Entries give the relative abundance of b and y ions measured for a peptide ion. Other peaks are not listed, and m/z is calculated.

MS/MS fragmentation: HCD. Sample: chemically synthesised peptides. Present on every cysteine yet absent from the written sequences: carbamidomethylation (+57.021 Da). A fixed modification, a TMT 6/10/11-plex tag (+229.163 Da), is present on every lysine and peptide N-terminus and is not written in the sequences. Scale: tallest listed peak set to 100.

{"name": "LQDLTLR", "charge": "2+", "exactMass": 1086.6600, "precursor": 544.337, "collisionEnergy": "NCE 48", "ions": {"175.119": [76, "y_1"], "288.203": [9, "y_2"], "343.254": [32, "b_1"], "389.251": [5, "y_3"], "471.313": [18, "b_2"], "502.335": [38, "y_4"], "586.340": [100, "b_3"], "617.362": [6, "y_5"], "699.424": [16, "b_4"], "745.420": [5, "y_6"], "800.472": [4, "b_5"]}}

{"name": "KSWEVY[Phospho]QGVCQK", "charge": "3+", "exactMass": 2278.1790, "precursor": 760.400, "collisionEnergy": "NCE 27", "ions": {"294.218": [12, "b_1++"], "332.686": [20, "y_3++"], "337.734": [12, "b_2++"], "376.276": [38, "y_1"], "382.220": [3, "y_4++"], "410.731": [2, "y_5++"], "430.773": [30, "b_3++"], "474.760": [15, "y_6++"], "495.295": [96, "b_4++"], "504.334": [29, "y_2"], "544.829": [69, "b_5++"], "587.428": [6, "b_1"], "596.275": [5, "y_7++"], "645.809": [3, "y_8++"], "664.365": [82, "y_3"], "666.344": [62, "b_6++"], "674.460": [2, "b_2"], "730.373": [100, "b_7++"], "758.884": [63, "b_8++"], "763.433": [19, "y_4"], "808.418": [62, "b_9++"], "820.455": [56, "y_5"], "860.539": [3, "b_3"], "888.433": [13, "b_10++"], "948.513": [14, "y_6"], "952.463": [7, "b_11++"], "989.582": [5, "b_4"], "1088.651": [5, "b_5"], "1191.543": [9, "y_7"], "1290.611": [6, "y_8"], "1331.680": [3, "b_6"], "1459.739": [2, "b_7"]}}

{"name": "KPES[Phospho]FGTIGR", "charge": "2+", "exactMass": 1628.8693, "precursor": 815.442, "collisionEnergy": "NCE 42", "ions": {"175.119": [44, "y_1"], "232.140": [19, "y_2"], "345.224": [14, "y_3"], "446.272": [7, "y_4"], "503.294": [14, "y_5"], "587.428": [100, "b_1"], "650.362": [19, "y_6"], "684.481": [2, "b_2"], "813.523": [7, "b_3"]}}

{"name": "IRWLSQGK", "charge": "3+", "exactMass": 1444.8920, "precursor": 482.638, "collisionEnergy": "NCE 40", "ions": {"250.181": [39, "b_2++"], "343.254": [29, "b_1"], "376.276": [61, "y_1"], "399.763": [9, "b_4++"], "433.297": [100, "y_2"], "443.279": [9, "b_5++"], "499.355": [15, "b_2"], "507.308": [4, "b_6++"], "535.819": [6, "b_7++"], "552.330": [6, "y_7++"], "561.356": [39, "y_3"], "648.388": [70, "y_4"], "685.435": [5, "b_3"], "761.472": [19, "y_5"], "798.519": [7, "b_4"], "885.551": [7, "b_5"], "947.551": [12, "y_6"], "1070.631": [4, "b_7"]}}

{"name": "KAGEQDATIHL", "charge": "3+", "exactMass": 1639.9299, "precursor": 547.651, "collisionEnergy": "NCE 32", "ions": {"269.161": [41, "y_2"], "294.218": [1, "b_1++"], "382.245": [2, "y_3"], "422.768": [3, "b_4++"], "483.293": [2, "y_4"], "486.798": [4, "b_5++"], "544.311": [40, "b_6++"], "554.330": [2, "y_5"], "579.830": [32, "b_7++"], "630.353": [100, "b_8++"], "686.895": [32, "b_9++"], "1259.700": [1, "b_8"]}}